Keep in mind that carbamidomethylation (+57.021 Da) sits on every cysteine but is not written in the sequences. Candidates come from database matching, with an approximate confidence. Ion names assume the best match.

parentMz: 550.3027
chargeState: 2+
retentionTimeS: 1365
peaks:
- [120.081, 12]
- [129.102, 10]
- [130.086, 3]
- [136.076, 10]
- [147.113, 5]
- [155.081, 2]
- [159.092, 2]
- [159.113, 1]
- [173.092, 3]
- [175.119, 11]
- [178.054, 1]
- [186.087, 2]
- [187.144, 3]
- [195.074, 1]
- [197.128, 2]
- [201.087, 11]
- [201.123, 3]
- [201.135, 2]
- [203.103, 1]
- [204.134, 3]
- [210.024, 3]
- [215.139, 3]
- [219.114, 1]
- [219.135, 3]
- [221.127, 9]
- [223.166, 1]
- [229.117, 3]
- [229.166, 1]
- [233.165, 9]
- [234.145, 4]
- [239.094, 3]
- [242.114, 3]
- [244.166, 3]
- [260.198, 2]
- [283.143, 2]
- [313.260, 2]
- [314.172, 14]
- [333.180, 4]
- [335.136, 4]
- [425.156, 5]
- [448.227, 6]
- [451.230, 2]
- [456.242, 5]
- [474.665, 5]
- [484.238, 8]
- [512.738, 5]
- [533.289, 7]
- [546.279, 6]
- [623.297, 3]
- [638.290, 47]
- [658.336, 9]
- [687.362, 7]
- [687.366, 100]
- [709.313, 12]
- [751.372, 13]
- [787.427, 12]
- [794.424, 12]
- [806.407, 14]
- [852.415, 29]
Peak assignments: 147.113 [y_1 +K]; 204.134 [y_2 +G]; 333.180 [y_3 +E]; 533.289 [y_5 +SL]; 687.366 [y_7 +PG]; 201.087 [b_2 +EA]; 314.172 [b_3 +L]; 129.102 [y_1-H2O]; 130.086 [y_1-NH3]; 173.092 [a_2]; 242.114 [PGS internal]; 484.238 [PGSLE internal]
Sequence: EALVPGSLEGK
P(correct): 99%
Modifications: none | Precursor mass error: -1.1 ppm | Protein: Methyltransferase domain-containing protein (CHLRE_01g051000v5, A8HNF0) | Location: 179-189 | Protein's organism: Chlamydomonas reinhardtii

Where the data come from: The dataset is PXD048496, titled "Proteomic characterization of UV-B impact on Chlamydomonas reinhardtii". Sample origin: Chlamydomonas reinhardtii. The sample: material: cells, membrane-enriched pellet; treatment: UV-B; time: 16 h; medium: High Salt Medium. Cleaved with trypsin. The data come from Q Exactive HF.